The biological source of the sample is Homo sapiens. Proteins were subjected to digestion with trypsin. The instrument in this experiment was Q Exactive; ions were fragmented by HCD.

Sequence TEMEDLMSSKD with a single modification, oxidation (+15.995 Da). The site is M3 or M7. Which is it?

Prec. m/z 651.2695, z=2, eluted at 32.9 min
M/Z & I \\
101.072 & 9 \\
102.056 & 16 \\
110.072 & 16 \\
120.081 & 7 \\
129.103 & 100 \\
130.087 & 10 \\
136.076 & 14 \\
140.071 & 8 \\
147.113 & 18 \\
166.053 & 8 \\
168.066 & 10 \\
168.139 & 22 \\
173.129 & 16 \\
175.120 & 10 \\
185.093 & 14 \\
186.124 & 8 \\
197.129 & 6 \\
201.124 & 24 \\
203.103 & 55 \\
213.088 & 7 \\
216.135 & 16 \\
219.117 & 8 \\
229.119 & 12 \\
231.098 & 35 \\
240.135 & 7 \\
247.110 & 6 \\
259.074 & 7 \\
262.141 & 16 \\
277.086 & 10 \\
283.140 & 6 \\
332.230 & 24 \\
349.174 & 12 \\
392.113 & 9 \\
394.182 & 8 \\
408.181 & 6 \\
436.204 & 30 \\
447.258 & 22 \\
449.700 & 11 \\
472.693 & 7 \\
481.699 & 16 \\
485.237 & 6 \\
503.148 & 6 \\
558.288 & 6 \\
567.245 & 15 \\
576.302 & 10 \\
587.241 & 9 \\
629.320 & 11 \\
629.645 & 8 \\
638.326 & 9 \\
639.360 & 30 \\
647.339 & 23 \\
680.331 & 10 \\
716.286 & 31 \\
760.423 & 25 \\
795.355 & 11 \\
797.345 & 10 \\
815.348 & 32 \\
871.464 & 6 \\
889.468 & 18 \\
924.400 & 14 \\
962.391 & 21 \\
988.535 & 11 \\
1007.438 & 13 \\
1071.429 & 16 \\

It sits on M3: TEM[Oxidation]EDLMSSKD. Fits M3, not M7: y5 at 567.245, y7 at 795.355 and y8 at 924.400.

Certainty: 0.99
Fragment matches: a2 = 203.103 | b2 = 231.098 | y4 = 436.204 | y2 = 262.141 | imm E = 102.056 | y9 = 1071.429 | y5 = 567.245 | y8 = 924.400 | y9-CH4SO = 1007.438 | y3 = 349.174 | y7 = 795.355 | y6 = 680.331 | internal M[Oxidation]ED = 392.113 | b2-H2O = 213.088